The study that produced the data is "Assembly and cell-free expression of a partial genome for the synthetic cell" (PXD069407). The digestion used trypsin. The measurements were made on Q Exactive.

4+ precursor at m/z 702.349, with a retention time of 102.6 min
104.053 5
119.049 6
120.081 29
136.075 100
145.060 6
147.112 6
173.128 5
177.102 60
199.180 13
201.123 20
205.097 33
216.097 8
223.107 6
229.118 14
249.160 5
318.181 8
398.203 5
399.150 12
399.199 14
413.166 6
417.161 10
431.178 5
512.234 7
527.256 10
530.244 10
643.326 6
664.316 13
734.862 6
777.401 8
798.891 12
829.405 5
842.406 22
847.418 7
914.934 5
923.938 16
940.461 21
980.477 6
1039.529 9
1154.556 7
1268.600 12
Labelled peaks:
147.112 y_1
399.199 y_3
527.256 y_4
664.316 y_5
777.401 y_6
940.461 y_7
1039.529 y_8
1154.556 y_9
1268.600 y_10
734.862 y_12^2+
798.891 y_14^2+
842.406 y_15^2+
923.938 y_16^2+
980.477 y_17^2+
205.097 b_2
318.181 b_3
847.418 b_8
914.934 y_16-H2O^2+
829.405 b_8-H2O
177.102 a_2
145.060 internal-SG
173.128 internal-SL-CO
201.123 internal-SL
216.097 internal-SGA
229.118 internal-ID
417.161 internal-DDSV
431.178 internal-IDDS
120.081 F immonium
136.075 Y immonium
What it could be:
- GFIIDDSVLYSGASLNDVYLHQHDK (prob. 0.99)
Modified residues: none
Monoisotopic mass: 2805.3610 Da
Source protein: CDP-diacylglycerol--serine O-phosphatidyltransferase PssA (pssA, P23830)
Position in protein: 141-165
Measured neutral mass: 2805.367 Da
Order taken from the database: G1-F2, I4-V8, G12-A13, S14-L15, H23-D24